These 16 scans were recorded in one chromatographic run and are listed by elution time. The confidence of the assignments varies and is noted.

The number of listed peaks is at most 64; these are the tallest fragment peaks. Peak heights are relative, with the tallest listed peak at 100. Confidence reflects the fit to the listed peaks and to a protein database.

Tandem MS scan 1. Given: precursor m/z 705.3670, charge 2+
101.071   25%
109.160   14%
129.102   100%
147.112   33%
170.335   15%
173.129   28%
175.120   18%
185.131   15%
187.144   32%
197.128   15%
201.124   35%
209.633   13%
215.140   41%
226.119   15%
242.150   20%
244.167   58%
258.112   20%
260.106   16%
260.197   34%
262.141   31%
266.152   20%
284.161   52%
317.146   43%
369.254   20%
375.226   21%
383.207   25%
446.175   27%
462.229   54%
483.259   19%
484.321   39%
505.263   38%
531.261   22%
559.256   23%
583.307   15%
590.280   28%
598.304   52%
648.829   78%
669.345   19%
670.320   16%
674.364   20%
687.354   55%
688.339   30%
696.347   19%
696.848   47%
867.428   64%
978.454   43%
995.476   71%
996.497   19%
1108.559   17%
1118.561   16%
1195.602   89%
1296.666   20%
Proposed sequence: ITSIQYNKAEDK (prob. 0.99)
Neutral mass: 1408.719 Da
Explained peaks:
147.112 → y1
262.141 → y2
867.428 → y7
995.476 → y8
1108.559 → y9
1195.602 → y10
598.304 → y10^2
1296.666 → y11
648.829 → y11^2
215.140 → b2
129.102 → y1-H2O
978.454 → y8-NH3
197.128 → b2-H2O
284.161 → b3-H2O
187.144 → a2
696.848 → parent-NH3^2
173.129 → internal SI-CO
201.124 → internal SI
242.150 → internal IQ
101.071 → imm Q

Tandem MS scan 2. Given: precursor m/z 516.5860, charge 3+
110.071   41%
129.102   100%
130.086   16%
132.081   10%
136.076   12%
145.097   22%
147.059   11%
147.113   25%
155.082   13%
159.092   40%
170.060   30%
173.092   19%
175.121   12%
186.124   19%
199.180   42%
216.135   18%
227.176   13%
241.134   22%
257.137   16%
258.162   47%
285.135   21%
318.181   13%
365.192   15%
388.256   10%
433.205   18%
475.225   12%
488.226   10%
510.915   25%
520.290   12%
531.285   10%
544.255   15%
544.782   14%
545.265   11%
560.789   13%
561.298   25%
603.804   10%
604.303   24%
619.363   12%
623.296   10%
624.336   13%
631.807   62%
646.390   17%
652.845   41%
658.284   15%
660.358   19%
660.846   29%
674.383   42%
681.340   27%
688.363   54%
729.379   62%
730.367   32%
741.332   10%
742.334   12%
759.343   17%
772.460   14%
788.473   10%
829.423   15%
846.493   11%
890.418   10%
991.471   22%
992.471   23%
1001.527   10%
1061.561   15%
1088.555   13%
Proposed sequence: WVC[+71.0371]SSGKPEDLQK (prob. 0.90)
Neutral mass: 1546.736 Da
Explained peaks:
147.113 → y1
388.256 → y3
729.379 → y6
365.192 → y6^2
1001.527 → y9
1088.555 → y10
544.782 → y10^2
631.807 → y11^2
681.340 → y12^2
129.102 → y1-H2O
130.086 → y1-NH3
623.296 → y11-NH3^2
258.162 → a2
510.915 → parent-NH3^3
159.092 → imm W

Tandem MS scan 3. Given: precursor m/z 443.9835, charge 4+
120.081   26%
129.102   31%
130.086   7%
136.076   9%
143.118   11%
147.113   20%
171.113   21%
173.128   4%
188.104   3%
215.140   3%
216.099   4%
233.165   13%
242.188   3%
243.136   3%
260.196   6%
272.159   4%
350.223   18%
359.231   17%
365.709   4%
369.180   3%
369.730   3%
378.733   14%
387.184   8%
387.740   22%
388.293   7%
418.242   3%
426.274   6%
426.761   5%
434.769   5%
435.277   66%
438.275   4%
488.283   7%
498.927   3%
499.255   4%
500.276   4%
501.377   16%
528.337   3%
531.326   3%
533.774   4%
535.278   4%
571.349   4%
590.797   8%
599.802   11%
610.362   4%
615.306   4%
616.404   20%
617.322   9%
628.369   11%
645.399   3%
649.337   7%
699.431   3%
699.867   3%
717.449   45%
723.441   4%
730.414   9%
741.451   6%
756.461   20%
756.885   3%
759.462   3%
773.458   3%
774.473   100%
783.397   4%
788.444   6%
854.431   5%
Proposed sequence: FINTVESKATEDYKK (prob. 0.99)
Neutral mass: 1771.905 Da
Explained peaks:
147.113 → y1
438.275 → y3
783.397 → y6
854.431 → y7
535.278 → y9^2
599.802 → y10^2
649.337 → y11^2
699.867 → y12^2
756.885 → y13^2
129.102 → y1-H2O
130.086 → y1-NH3
590.797 → y10-H2O^2
233.165 → a2
120.081 → imm F
136.076 → imm Y
Probable second peptide in the scan: LGTDIKIK, 2+, precursor 444.28. Ions: b2 171.113, y2 260.196, y3 388.293, b5 500.276, y4 501.377, y5 616.404, b6 628.369, b7 741.451, y7 774.473

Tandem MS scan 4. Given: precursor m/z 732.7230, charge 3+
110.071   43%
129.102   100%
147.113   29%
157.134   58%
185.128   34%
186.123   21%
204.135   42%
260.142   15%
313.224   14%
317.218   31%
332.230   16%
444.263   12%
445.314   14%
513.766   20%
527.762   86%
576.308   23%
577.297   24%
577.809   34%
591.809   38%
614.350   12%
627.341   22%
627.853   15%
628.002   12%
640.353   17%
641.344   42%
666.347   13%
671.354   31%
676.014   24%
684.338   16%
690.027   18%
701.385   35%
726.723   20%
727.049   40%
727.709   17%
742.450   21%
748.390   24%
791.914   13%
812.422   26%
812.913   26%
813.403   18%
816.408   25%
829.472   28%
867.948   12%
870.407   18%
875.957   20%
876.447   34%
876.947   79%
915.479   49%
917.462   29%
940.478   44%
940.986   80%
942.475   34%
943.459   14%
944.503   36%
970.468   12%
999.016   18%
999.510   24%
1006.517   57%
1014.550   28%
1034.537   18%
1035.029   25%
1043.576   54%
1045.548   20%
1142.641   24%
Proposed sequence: KAIMKEC[+71.0371]GIHVVDSPAEIGK (prob. 0.90)
Neutral mass: 2195.147 Da
Explained peaks:
147.113 → y1
204.135 → y2
317.218 → y3
614.350 → y6
701.385 → y7
816.408 → y8
915.479 → y9
1014.550 → y10
576.308 → y11^2
812.913 → y15^2
876.947 → y16^2
942.475 → y17^2
999.016 → y18^2
666.347 → y18^3
1034.537 → y19^2
690.027 → y19^3
313.224 → b3
444.263 → b4
1045.548 → b9
591.809 → b10^2
641.344 → b11^2
748.390 → b13^2
791.914 → b14^2
875.957 → b16^2
940.478 → b17^2
129.102 → y1-H2O
186.123 → y2-H2O
867.948 → y16-H2O^2
726.723 → parent-H2O^3
727.049 → parent-NH3^3
157.134 → internal AI-CO
185.128 → internal AI
260.142 → internal MK
110.071 → imm H
940.986 → b17^2 M+1
999.510 → y18^2 M+1

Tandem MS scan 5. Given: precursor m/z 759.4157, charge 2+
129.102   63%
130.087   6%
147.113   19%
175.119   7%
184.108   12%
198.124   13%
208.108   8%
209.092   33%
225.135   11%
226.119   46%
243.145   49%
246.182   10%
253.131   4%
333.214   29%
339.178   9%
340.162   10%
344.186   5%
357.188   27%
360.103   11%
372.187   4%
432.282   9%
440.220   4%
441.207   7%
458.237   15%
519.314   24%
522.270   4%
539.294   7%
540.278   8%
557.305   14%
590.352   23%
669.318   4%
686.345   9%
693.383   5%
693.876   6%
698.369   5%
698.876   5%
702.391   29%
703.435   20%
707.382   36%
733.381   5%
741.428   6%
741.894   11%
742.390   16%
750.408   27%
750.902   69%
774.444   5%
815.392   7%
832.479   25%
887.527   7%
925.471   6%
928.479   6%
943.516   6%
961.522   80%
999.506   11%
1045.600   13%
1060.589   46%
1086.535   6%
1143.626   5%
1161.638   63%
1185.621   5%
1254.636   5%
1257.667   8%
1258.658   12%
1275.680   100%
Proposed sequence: NKNTVEELASVSVK (prob. 0.99)
Neutral mass: 1516.817 Da
Explained peaks:
147.113 → y1
246.182 → y2
333.214 → y3
432.282 → y4
519.314 → y5
590.352 → y6
703.435 → y7
832.479 → y8
961.522 → y9
1060.589 → y10
1161.638 → y11
1275.680 → y12
702.391 → y13^2
243.145 → b2
357.188 → b3
458.237 → b4
557.305 → b5
686.345 → b6
815.392 → b7
928.479 → b8
999.506 → b9
1086.535 → b10
1185.621 → b11
129.102 → y1-H2O
130.087 → y1-NH3
943.516 → y9-H2O
1143.626 → y11-H2O
1257.667 → y12-H2O
1258.658 → y12-NH3
693.383 → y13-H2O^2
693.876 → y13-NH3^2
225.135 → b2-H2O
226.119 → b2-NH3
339.178 → b3-H2O
340.162 → b3-NH3
441.207 → b4-NH3
539.294 → b5-H2O
540.278 → b5-NH3
669.318 → b6-NH3
1254.636 → b12-H2O
750.408 → parent-H2O^2
750.902 → parent-NH3^2

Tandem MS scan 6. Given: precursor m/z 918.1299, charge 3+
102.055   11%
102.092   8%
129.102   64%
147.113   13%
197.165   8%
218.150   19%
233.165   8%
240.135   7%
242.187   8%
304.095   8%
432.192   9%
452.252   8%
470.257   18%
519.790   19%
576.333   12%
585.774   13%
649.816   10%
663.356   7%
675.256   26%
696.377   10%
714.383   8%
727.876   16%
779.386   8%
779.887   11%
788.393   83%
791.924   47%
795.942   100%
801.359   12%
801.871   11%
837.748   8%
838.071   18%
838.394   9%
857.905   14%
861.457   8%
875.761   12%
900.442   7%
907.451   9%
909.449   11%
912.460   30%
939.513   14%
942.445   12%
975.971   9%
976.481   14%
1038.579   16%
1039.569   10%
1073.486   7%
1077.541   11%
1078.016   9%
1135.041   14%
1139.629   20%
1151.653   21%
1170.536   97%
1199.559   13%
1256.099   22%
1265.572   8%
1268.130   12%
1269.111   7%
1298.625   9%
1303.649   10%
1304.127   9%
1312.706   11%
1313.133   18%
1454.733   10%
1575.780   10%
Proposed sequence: KLLENGFHVIC[+71.0371]EKPMTTTYEEAK (prob. 0.90)
Neutral mass: 2751.368 Da
Explained peaks:
147.113 → y1
218.150 → y2
942.445 → y8
1073.486 → y9
1170.536 → y10
585.774 → y10^2
1298.625 → y11
649.816 → y11^2
801.359 → y13^2
857.905 → y14^2
907.451 → y15^2
975.971 → y16^2
1078.016 → y18^2
1135.041 → y19^2
1199.559 → y20^2
1256.099 → y21^2
242.187 → b2
939.513 → b8
470.257 → b8^2
1038.579 → b9
519.790 → b9^2
1151.653 → b10
576.333 → b10^2
663.356 → b11^2
1454.733 → b12
727.876 → b12^2
791.924 → b13^2
1268.130 → b21^2
1303.649 → b22^2
129.102 → y1-H2O
1304.127 → y22-NH3^2
912.460 → parent-NH3^3
304.095 → internal C[+71.0371]E
432.192 → internal C[+71.0371]EK
102.055 → imm E
976.481 → y16^2 M+1

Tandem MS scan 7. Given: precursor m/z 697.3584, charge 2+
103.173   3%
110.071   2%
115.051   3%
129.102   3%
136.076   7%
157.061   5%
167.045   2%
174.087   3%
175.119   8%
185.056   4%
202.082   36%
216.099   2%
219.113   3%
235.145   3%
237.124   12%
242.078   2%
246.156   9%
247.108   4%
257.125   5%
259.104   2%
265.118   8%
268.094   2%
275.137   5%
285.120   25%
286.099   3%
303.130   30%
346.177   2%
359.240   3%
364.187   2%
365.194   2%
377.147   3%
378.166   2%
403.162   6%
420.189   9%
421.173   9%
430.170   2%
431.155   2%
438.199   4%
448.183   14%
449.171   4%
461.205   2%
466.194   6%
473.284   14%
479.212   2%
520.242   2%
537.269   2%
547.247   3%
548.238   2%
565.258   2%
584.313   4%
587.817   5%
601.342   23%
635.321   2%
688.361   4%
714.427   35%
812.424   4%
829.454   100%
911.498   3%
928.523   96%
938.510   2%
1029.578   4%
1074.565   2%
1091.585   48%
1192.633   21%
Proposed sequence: SNTYVDLQNIAR (prob. 0.99)
Neutral mass: 1392.702 Da
Explained peaks:
175.119 → y1
246.156 → y2
359.240 → y3
473.284 → y4
601.342 → y5
714.427 → y6
829.454 → y7
928.523 → y8
1091.585 → y9
1192.633 → y10
202.082 → b2
303.130 → b3
466.194 → b4
565.258 → b5
584.313 → y5-NH3
812.424 → y7-NH3
911.498 → y8-NH3
1074.565 → y9-NH3
587.817 → y10-H2O^2
185.056 → b2-NH3
285.120 → b3-H2O
448.183 → b4-H2O
449.171 → b4-NH3
547.247 → b5-H2O
548.238 → b5-NH3
174.087 → a2
275.137 → a3
438.199 → a4
537.269 → a5
216.099 → internal NT
237.124 → internal TY-CO
247.108 → internal TY-H2O
265.118 → internal TY
346.177 → internal TYV-H2O
364.187 → internal TYV
378.166 → internal YVD
479.212 → internal TYVD
136.076 → imm Y

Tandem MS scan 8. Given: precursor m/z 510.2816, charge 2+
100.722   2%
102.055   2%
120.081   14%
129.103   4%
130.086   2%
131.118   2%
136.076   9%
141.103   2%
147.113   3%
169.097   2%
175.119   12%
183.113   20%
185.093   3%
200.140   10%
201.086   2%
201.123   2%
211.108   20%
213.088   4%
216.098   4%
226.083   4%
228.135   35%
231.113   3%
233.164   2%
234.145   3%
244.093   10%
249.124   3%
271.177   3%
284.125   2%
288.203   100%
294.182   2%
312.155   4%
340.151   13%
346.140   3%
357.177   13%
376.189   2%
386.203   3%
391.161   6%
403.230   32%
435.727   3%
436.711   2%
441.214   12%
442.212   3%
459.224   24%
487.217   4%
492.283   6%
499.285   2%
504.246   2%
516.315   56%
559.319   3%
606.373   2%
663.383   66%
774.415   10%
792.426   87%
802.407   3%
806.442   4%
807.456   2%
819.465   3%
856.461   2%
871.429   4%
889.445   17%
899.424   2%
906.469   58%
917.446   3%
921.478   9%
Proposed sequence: LNEFLDLR (prob. 0.99)
Neutral mass: 1018.549 Da
Explained peaks:
175.119 → y1
288.203 → y2
403.230 → y3
516.315 → y4
663.383 → y5
792.426 → y6
906.469 → y7
228.135 → b2
357.177 → b3
504.246 → b4
271.177 → y2-NH3
386.203 → y3-NH3
499.285 → y4-NH3
774.415 → y6-H2O
889.445 → y7-NH3
211.108 → b2-NH3
340.151 → b3-NH3
487.217 → b4-NH3
200.140 → a2
216.098 → internal NE-CO
226.083 → internal NE-H2O
244.093 → internal NE
376.189 → internal FLD
391.161 → internal NEF
102.055 → imm E
120.081 → imm F

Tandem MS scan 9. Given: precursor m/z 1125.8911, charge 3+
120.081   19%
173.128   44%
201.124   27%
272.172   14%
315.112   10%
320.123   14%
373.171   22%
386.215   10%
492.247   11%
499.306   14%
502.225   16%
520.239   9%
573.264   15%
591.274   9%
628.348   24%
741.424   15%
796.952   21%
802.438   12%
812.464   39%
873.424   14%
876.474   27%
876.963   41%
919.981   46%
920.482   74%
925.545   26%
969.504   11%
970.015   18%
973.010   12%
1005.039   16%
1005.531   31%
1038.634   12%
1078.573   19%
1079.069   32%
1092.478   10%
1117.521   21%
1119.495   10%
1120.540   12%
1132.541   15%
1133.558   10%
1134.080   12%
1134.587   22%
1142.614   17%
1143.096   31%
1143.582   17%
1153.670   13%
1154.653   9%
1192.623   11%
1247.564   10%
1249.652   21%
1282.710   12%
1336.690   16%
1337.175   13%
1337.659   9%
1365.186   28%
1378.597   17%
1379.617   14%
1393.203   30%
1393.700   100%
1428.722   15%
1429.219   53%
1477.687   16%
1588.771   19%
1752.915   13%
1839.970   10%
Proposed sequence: SIGDFAGGC[+71.0371]NVQFAVSPDEKEDIIAIEINPR (prob. 0.90)
Neutral mass: 3374.651 Da
Explained peaks:
272.172 → y2
386.215 → y3
499.306 → y4
628.348 → y5
741.424 → y6
812.464 → y7
925.545 → y8
1038.634 → y9
1153.670 → y10
1282.710 → y11
876.474 → y15^2
919.981 → y16^2
969.504 → y17^2
1005.039 → y18^2
1078.573 → y19^2
1142.614 → y20^2
1393.203 → y25^2
1428.722 → y26^2
201.124 → b2
373.171 → b4
520.239 → b5
591.274 → b6
1092.478 → b11
1134.080 → y20-NH3^2
502.225 → b5-H2O
573.264 → b6-H2O
173.128 → a2
492.247 → a5
320.123 → internal GDF
120.081 → imm F
920.482 → y16^2 M+1
1079.069 → y19^2 M+1
1134.587 → y20-NH3^2 M+1

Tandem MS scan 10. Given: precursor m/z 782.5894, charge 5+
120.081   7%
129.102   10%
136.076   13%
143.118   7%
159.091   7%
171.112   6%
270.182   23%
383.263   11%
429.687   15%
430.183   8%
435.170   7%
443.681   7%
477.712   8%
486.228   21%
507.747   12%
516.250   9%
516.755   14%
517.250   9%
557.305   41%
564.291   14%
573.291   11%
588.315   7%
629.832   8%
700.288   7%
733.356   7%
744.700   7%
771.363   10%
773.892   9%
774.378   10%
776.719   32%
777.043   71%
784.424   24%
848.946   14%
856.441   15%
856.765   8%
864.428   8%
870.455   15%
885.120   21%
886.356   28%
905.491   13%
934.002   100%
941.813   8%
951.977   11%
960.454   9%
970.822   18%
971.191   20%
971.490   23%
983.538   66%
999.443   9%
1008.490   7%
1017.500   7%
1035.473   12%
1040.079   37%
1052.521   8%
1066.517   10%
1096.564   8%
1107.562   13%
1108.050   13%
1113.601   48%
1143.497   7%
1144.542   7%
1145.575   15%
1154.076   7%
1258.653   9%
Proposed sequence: YNNHGNWISGISFIDNHLVGSQDNLPSDILNNKGR (prob. 0.90)
Neutral mass: 3907.911 Da
Explained peaks:
588.315 → y5
1113.601 → y10
557.305 → y10^2
864.428 → y16^2
885.120 → y24^3
941.813 → y26^3
970.822 → y27^3
700.288 → b6
886.356 → b7
443.681 → b7^2
999.443 → b8
1143.497 → b10
1096.564 → y10-NH3
435.170 → b7-NH3^2
270.182 → internal LVG
120.081 → imm F
136.076 → imm Y
159.091 → imm W

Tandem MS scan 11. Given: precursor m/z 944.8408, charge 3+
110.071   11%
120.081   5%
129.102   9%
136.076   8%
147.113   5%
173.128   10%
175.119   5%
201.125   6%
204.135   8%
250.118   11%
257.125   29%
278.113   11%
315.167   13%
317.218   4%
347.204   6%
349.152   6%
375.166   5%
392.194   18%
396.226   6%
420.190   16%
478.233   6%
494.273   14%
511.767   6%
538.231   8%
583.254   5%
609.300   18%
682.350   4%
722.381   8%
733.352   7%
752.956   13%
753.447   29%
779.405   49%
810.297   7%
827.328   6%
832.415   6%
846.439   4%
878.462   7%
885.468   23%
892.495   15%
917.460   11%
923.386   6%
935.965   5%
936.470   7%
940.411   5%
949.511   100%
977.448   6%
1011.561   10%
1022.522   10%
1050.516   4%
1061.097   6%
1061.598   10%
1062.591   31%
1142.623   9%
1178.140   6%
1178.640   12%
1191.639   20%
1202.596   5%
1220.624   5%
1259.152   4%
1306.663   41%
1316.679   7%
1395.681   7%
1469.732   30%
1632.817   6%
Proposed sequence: SINYAYVFNKDGLVLLHPDENLLGK (prob. 0.90)
Neutral mass: 2831.501 Da
Explained peaks:
147.113 → y1
204.135 → y2
317.218 → y3
885.468 → y8
1022.522 → y9
511.767 → y9^2
1011.561 → y18^2
1061.097 → y19^2
1142.623 → y20^2
1178.140 → y21^2
1316.679 → y23^2
201.125 → b2
315.167 → b3
478.233 → b4
129.102 → y1-H2O
1306.663 → b23-NH3^2
173.128 → a2
349.152 → internal NYA
110.071 → imm H
120.081 → imm F
136.076 → imm Y
1061.598 → y19^2 M+1
1178.640 → y21^2 M+1

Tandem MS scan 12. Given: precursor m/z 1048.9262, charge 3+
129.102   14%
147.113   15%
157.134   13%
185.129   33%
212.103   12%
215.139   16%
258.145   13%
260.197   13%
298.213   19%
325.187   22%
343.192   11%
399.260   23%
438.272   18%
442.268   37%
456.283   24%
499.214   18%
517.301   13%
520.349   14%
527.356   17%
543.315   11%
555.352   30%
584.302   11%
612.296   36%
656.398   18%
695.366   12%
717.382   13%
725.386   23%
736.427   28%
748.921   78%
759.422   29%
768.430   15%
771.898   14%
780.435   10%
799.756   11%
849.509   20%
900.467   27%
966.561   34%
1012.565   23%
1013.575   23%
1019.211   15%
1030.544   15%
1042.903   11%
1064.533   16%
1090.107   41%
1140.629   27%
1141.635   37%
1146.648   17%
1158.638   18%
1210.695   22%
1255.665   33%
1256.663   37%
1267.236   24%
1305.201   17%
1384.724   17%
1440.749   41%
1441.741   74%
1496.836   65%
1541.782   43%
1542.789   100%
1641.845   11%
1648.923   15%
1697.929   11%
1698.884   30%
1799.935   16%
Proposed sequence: SPEANIIKLPNISASIPQLKEAIAELQEK (prob. 0.90)
Neutral mass: 3143.757 Da
Explained peaks:
147.113 → y1
517.301 → y4
717.382 → y6
1030.544 → y9
1158.638 → y10
1496.836 → y13
748.921 → y13^2
1090.107 → y20^2
1146.648 → y21^2
1210.695 → y22^2
1267.236 → y23^2
499.214 → b5
612.296 → b6
725.386 → b7
966.561 → b9
768.430 → b15^2
1648.923 → b16
129.102 → y1-H2O
258.145 → y2-H2O
1140.629 → y10-H2O
759.422 → b15-H2O^2
584.302 → a6
325.187 → internal LPN
438.272 → internal LPNI
442.268 → internal LKEA
1141.635 → y10-H2O M+1

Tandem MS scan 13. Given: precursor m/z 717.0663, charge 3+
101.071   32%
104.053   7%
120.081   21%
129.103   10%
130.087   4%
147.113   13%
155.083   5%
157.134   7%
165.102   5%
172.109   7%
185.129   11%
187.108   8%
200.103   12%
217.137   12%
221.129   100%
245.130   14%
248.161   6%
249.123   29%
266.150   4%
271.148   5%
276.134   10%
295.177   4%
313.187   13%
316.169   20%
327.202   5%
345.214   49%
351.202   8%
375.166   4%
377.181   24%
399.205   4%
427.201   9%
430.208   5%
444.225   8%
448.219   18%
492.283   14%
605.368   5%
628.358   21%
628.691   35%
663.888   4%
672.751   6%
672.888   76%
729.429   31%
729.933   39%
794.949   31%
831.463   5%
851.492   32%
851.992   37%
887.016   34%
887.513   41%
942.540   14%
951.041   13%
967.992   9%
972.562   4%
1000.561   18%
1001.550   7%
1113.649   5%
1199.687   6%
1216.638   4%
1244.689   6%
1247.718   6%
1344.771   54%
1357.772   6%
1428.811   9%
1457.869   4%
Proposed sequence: TFQALMLPFIRPEIFPTK (prob. 0.99)
Neutral mass: 2148.177 Da
Explained peaks:
147.113 → y1
248.161 → y2
345.214 → y3
492.283 → y4
605.368 → y5
831.463 → y7
1247.718 → y10
1344.771 → y11
672.888 → y11^2
729.429 → y12^2
794.949 → y13^2
851.492 → y14^2
887.016 → y15^2
951.041 → y16^2
249.123 → b2
377.181 → b3
448.219 → b4
129.103 → y1-H2O
130.087 → y1-NH3
327.202 → y3-H2O
663.888 → y11-H2O^2
430.208 → b4-H2O
221.129 → a2
157.134 → internal AL-CO
172.109 → internal QA-CO
185.129 → internal AL
200.103 → internal QA
217.137 → internal LM-CO
245.130 → internal LM
276.134 → internal FQ
313.187 → internal QAL
316.169 → internal ALM
444.225 → internal QALM
101.071 → imm Q
104.053 → imm M
120.081 → imm F
729.933 → y12^2 M+1
851.992 → y14^2 M+1
887.513 → y15^2 M+1

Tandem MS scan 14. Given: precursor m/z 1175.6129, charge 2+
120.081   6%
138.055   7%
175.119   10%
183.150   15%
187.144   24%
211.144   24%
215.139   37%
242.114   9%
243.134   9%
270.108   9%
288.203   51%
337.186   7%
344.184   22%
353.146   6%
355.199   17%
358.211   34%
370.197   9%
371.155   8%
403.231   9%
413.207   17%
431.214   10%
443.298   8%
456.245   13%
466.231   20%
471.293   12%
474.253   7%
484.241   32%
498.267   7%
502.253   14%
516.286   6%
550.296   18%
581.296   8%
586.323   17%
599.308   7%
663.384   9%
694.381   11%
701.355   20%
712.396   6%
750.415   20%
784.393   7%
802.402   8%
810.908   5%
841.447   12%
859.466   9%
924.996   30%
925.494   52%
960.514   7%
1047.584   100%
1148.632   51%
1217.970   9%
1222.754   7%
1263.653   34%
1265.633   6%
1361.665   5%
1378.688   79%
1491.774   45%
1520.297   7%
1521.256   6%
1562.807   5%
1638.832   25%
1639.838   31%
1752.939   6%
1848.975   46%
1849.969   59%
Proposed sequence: TLESAPLFIDDTPSLSIFDLR (prob. 0.99)
Neutral mass: 2349.211 Da
Explained peaks:
175.119 → y1
288.203 → y2
403.231 → y3
550.296 → y4
663.384 → y5
750.415 → y6
1047.584 → y9
1148.632 → y10
1263.653 → y11
1378.688 → y12
1491.774 → y13
1638.832 → y14
1848.975 → y16
924.996 → y16^2
960.514 → y17^2
215.139 → b2
344.184 → b3
431.214 → b4
502.253 → b5
599.308 → b6
712.396 → b7
859.466 → b8
1361.665 → y12-NH3
810.908 → y14-H2O^2
413.207 → b4-H2O
484.241 → b5-H2O
581.296 → b6-H2O
694.381 → b7-H2O
841.447 → b8-H2O
187.144 → a2
474.253 → a5
183.150 → internal PL-CO
211.144 → internal PL
243.134 → internal LE
358.211 → internal PLF
586.323 → internal PLFID
701.355 → internal PLFIDD
120.081 → imm F
925.494 → y16^2 M+1
1639.838 → y14 M+1
1849.969 → y16 M+1

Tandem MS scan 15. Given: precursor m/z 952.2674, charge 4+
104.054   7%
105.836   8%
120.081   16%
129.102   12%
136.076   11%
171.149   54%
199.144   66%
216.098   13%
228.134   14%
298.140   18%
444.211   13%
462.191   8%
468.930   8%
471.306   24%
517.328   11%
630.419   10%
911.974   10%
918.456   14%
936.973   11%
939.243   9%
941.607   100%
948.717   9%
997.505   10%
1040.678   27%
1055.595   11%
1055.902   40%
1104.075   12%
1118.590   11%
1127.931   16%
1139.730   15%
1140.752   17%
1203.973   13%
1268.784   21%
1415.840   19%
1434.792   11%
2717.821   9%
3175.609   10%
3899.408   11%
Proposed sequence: VVINTDPEAPFFKAADYGIVGDAFEVVPTLIEKLK (prob. 0.60) or something unlisted (prob. 0.40)
Neutral mass: 3805.040 Da
Explained peaks:
517.328 → y4
630.419 → y5
941.607 → y8
471.306 → y8^2
1040.678 → y9
1139.730 → y10
1268.784 → y11
1415.840 → y12
199.144 → b2
129.102 → y1-H2O
171.149 → a2
216.098 → internal NT
228.134 → internal IN
298.140 → internal PEA
444.211 → internal INTD
120.081 → imm F
136.076 → imm Y

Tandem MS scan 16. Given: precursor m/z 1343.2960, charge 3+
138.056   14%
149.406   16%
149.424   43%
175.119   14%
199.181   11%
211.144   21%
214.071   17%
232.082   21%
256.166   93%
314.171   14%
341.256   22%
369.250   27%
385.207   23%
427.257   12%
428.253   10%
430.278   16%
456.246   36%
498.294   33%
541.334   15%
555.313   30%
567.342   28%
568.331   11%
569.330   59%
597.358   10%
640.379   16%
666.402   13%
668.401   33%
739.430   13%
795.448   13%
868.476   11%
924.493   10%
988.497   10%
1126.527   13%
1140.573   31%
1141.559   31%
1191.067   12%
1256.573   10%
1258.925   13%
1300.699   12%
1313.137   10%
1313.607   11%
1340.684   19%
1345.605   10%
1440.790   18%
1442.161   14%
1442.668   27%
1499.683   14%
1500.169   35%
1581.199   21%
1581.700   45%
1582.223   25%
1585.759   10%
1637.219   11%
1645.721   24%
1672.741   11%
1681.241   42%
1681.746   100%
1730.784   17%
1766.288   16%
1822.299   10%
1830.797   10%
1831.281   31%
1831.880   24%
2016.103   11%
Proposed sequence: AALIEAVAEYDEELMEKFFEDEDSISEEEVHAALR (prob. 0.90)
Neutral mass: 4026.866 Da
Explained peaks:
175.119 → y1
430.278 → y4
567.342 → y5
666.402 → y6
795.448 → y7
924.493 → y8
1140.573 → y10
1340.684 → y12
256.166 → b3
369.250 → b4
498.294 → b5
569.330 → b6
668.401 → b7
739.430 → b8
868.476 → b9
1681.746 → b29^2
1672.741 → b29-H2O^2
341.256 → a4
541.334 → a6
314.171 → internal IEA
427.257 → internal ALIE

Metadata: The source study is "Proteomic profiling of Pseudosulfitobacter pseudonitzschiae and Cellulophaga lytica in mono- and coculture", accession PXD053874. Species in the dataset: Cellulophaga lytica and Pseudosulfitobacter pseudonitzschiae. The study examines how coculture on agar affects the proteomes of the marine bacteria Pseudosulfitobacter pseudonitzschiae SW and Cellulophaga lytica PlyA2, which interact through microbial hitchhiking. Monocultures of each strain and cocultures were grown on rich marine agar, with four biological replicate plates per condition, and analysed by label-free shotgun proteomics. Conditions of this sample: material: cells from agar colonies; medium: RMAR agar (1.2% agar). Proteins were proteolysed with trypsin. The measurements used Orbitrap Exploris 480 as the mass spectrometer and HCD for fragmentation.